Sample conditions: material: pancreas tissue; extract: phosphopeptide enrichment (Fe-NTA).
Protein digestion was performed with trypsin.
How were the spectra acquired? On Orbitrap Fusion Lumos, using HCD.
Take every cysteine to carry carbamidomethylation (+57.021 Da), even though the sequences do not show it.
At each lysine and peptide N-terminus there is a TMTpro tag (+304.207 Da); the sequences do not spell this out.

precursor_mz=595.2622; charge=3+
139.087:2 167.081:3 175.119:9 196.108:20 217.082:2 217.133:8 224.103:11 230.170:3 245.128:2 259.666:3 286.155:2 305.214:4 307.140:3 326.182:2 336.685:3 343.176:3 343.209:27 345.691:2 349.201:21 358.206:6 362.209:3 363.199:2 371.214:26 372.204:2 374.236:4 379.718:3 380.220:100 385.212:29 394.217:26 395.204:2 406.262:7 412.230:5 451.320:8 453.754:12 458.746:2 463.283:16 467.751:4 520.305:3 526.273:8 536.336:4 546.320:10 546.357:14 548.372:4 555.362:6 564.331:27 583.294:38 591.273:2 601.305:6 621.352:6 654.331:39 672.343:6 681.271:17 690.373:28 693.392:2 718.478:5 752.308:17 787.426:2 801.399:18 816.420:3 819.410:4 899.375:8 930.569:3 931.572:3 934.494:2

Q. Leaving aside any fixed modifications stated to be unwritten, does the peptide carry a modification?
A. Yes, this peptide carries phosphorylation on S5 and phosphorylation on S11.

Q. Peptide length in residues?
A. Residue count: 14.

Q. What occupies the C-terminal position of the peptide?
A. Arginine (R).

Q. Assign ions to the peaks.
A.
y1 175.119
y3 343.209
y6 681.271
y7 752.308
y8 899.375
b1 406.262
b2 463.283
b3 564.331
b4 621.352
y3-NH3 326.182
y4-H3PO4 412.230
y5-H3PO4 526.273
y6-H3PO4 583.294
y7-H3PO4 654.331
y8-H3PO4 801.399
b3-H2O 546.320
b5-H3PO4 690.373
b6-H3PO4 787.426
b7-H3PO4 934.494
a3 536.336
int(PF-CO) 217.133
int(PF) 245.128
cleaved tag 305.214

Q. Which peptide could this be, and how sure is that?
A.
#1 TGTGS(+79.97)PFAGNS(+79.97)PAR - almost certain